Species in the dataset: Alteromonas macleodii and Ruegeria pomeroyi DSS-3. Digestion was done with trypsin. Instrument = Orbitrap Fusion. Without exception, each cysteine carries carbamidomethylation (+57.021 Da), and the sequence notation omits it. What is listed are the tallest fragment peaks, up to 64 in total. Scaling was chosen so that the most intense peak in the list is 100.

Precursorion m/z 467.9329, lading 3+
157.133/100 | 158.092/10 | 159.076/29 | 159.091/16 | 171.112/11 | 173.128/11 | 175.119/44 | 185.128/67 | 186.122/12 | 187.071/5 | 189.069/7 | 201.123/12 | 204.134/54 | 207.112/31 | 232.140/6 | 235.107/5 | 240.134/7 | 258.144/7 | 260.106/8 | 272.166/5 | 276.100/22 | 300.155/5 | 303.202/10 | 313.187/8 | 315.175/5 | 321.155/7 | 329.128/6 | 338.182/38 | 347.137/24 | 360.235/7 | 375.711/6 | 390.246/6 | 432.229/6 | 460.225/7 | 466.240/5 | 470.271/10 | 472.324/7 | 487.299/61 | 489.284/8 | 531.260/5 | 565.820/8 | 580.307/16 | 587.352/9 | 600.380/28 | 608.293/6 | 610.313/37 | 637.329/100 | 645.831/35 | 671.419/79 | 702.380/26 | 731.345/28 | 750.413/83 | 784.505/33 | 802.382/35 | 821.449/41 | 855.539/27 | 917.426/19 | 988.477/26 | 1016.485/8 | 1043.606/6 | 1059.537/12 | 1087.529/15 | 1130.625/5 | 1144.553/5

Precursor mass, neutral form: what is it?
The value is 1400.777 Da, the product of (m/z − 1.00728) and 3.

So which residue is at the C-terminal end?
Arginine, R.

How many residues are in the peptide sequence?
The peptide is 14 residues long.

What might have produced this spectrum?
SALSGMAIALPSKR, 99%

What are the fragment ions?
{"y1": 175.12, "y3": 390.25, "y4": 487.30, "y5": 600.38, "y6": 671.42, "y7": 784.51, "y8": 855.54, "y10": 1043.61, "y11": 1130.63, "y11²⁺": 565.82, "b2": 159.08, "y1-NH3": 158.09, "y4-NH3": 470.27, "internal LSG-H2O": 240.13, "internal LSG": 258.14, "internal GMA": 260.11, "internal SGM": 276.10, "internal PSK": 313.19, "internal SGMA": 347.14}

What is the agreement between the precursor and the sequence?
Using the theoretical m/z of 467.9343, one obtains an error of -2.9 ppm.